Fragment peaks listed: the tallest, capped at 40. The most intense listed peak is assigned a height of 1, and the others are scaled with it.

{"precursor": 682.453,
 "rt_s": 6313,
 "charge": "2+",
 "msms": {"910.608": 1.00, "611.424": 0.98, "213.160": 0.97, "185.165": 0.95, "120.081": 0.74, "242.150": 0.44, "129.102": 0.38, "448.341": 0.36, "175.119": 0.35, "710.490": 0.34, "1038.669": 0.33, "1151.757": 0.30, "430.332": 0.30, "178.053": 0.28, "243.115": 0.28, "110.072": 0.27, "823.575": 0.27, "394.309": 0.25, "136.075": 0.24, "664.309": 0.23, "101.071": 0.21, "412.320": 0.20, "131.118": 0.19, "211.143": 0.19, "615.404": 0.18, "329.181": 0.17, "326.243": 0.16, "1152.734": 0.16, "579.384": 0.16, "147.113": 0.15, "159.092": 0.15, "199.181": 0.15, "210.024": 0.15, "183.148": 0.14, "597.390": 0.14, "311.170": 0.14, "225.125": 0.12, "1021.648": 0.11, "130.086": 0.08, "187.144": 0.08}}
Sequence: LVLQSLVPLLLR
Assignment confidence: near certain, 99%
Modifications: none | Calculated mass: 1362.8963 Da | Explained intensity: 57% | Taxon: Homo sapiens | Measured neutral mass: 1362.891 Da
Annotated peaks: y1 at 175.119, y5 at 611.424, y6 at 710.490, y7 at 823.575, y8 at 910.608, y9 at 1038.669, y10 at 1151.757, b2 at 213.160, b3 at 326.243, y9-17 at 1021.648, a2 at 185.165, int PL-28 at 183.148, int PL at 211.143, int LQ at 242.150, int LQS-18 at 311.170, int LQS at 329.181, imm Q at 101.071

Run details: Sample organism: Homo sapiens. Conditions of this sample: material: colon tissue; method: LC-MS/MS, Q Exactive HF. Protease used: trypsin. Precursors were fragmented using HCD.